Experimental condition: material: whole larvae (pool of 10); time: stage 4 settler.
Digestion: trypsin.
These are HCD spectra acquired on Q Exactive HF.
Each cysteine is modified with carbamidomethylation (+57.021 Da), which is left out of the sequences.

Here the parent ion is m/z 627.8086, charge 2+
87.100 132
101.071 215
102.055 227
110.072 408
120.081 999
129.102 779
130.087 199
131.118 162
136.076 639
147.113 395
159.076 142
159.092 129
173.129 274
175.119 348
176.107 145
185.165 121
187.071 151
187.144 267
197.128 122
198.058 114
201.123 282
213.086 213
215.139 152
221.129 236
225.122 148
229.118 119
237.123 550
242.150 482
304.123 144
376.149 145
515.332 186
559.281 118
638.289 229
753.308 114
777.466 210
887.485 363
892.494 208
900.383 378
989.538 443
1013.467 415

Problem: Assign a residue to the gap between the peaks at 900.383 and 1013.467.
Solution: The peaks are 113.084 apart, matching leucine or isoleucine (L/I) with residue mass 113.084.

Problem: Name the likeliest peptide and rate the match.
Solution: IQIFDYEGNR (99%)

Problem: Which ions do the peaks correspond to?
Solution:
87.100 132 ?
101.071 215 immonium Q
102.055 227 immonium E
110.072 408 ?
120.081 999 immonium F
129.102 779 ?
130.087 199 ?
131.118 162 ?
136.076 639 immonium Y
147.113 395 ?
159.076 142 ?
159.092 129 ?
173.129 274 ?
175.119 348 y1
176.107 145 ?
185.165 121 ?
187.071 151 ?
187.144 267 ?
197.128 122 ?
198.058 114 ?
201.123 282 ?
213.086 213 ?
215.139 152 ?
221.129 236 ?
225.122 148 b2-NH3
229.118 119 ?
237.123 550 ?
242.150 482 b2
304.123 144 ?
376.149 145 ?
515.332 186 ?
559.281 118 ?
638.289 229 y5
753.308 114 ?
777.466 210 ?
887.485 363 ?
892.494 208 ?
900.383 378 y7
989.538 443 ?
1013.467 415 y8

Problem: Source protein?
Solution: SMP-30/Gluconolactonase/LRE-like region domain-containing protein (pdam_00018157, A0A3M6UZF9, Pocillopora damicornis), residues 301 to 310; number of other genes with the same peptide: 1.

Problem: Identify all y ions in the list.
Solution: y1, y5, y7 and y8.

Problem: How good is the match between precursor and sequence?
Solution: Error -1.1 ppm vs. calculated m/z 627.8093.

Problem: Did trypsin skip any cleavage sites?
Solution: None were missed.